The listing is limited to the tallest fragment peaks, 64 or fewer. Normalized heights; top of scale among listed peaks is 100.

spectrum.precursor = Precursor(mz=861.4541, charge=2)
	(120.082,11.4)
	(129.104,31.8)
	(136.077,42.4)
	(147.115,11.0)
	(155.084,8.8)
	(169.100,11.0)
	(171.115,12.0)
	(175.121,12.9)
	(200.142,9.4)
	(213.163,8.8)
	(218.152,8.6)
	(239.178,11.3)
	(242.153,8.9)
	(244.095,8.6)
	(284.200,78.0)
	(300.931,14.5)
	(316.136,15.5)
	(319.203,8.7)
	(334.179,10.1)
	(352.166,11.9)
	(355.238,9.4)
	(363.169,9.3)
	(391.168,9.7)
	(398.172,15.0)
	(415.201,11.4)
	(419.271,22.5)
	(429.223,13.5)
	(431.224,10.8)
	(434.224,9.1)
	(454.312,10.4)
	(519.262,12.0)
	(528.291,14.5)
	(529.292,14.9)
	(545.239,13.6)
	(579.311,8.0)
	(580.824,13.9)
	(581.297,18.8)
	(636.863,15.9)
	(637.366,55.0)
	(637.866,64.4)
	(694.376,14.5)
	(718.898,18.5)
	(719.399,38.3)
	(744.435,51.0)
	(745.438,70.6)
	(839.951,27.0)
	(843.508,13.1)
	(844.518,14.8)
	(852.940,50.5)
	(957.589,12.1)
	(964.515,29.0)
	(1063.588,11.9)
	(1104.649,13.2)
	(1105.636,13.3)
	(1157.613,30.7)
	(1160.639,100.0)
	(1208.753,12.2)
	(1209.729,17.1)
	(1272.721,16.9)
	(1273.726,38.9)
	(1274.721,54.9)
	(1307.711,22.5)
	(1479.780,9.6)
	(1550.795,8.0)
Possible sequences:
* [+43.0058]-KAGDFPVGNVIFMQR (60%)
* another sequence or form (40%)
Fragment matches: y1 (175.12), y3 (434.22), y4 (581.30), y5 (694.38), y8 (964.52), y9 (1063.59), y10 (1160.64), y10++ (580.82), y11 (1307.71), y14 (1550.80), b4 (415.20), b4-NH3 (398.17), b5-NH3 (545.24), parent-NH3++ (852.94), AGD internal (244.10), AGDF internal (391.17), F immonium (120.08)

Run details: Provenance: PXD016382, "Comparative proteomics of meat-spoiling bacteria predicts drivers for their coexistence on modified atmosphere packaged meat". Recorded for this sample: material: bacterial cells; medium: meat simulation medium; time: exponential growth phase. The digesting enzyme was trypsin. The peptide ions were fragmented by HCD; the mass spectrometer was Q Exactive HF-X.